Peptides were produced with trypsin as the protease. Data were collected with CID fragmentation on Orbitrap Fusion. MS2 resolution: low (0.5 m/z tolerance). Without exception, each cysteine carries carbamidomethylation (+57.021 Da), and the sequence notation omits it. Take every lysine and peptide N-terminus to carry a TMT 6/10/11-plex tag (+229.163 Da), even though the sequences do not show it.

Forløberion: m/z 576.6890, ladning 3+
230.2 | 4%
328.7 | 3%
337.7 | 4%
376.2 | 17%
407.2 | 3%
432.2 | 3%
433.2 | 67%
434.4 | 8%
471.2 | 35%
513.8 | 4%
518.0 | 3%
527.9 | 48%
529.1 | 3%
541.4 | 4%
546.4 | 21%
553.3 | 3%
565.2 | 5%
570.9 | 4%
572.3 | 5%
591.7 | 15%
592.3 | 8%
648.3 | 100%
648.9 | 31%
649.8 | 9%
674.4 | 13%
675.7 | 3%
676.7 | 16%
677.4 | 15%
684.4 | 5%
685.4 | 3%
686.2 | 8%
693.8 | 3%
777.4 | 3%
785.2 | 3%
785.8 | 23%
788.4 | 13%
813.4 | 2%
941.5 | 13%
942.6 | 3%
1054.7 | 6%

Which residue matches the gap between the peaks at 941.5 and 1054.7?
The spacing of 113.2 matches leucine or isoleucine (L/I), whose residue mass is 113.1.

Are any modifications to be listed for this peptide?
Negative.

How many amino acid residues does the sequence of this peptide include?
12 residues long.

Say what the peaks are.
648.3 = b10++, 433.2 = y2, 527.9 = b8++, 471.2 = b7++, 546.4 = y3, 376.2 = y1, 676.7 = b11++, 591.7 = b9++, 941.5 = b7, 674.4 = y4, 434.4 = y2 isotope, 1054.7 = b8, 684.4 = b5, 572.3 = y8++, 337.7 = y4++, 513.8 = y7-H2O++, 942.6 = b7 isotope, 407.2 = b6++, 685.4 = b5 isotope, 813.4 = b6

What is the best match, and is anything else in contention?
{"IGNAVEQIQLGK": "firm"}

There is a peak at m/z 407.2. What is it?
At m/z 407.2 the ion is b6++, which denotes the first 6 residues (IGNAVE), charge 2+.

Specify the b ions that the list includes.
b5, b6, b7, b8, b9, b10 and b11.

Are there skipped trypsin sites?
Count: 0.

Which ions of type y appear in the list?
y1, y2, y3, y4 and y8.